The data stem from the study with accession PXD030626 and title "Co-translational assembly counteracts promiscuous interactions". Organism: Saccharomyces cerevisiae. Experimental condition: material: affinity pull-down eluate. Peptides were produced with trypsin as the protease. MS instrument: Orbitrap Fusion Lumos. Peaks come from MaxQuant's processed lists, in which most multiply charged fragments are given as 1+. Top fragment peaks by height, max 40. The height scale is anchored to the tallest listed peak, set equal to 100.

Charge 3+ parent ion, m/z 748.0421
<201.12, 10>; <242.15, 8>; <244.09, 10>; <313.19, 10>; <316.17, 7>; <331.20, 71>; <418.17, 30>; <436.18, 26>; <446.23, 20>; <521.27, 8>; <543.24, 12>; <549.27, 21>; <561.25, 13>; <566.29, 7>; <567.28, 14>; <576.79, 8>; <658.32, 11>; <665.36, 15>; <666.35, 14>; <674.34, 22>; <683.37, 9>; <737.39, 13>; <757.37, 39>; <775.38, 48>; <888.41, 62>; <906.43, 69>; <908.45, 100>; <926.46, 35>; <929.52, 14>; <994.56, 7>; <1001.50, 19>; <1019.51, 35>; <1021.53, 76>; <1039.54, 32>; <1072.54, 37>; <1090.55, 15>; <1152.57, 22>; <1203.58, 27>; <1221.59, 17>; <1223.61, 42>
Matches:
#1 QPGSTIVAGDIMAIMT[Dehydrated]LDDPSK, 80%
#2 anything else, 20%
Marked peaks:
ion	m/z
b10-H2O	908.45
b11-H2O	1021.53
y3	331.20
y8	888.41
b13-H2O	1223.61
y7	757.37
y10	1072.54
b10	926.46
b11	1039.54
y11	1203.58
b12-H2O	1152.57
y6	674.34
y4	446.23
y9	1001.50
b7-H2O	665.36
b7-NH3	666.35
b6-NH3	567.28
y5	561.25
b8-NH3	737.39
y5-H2O	543.24
y3-H2O	313.19
internal AGD	244.09
b7	683.37
internal IMA	316.17
b6-H2O	566.29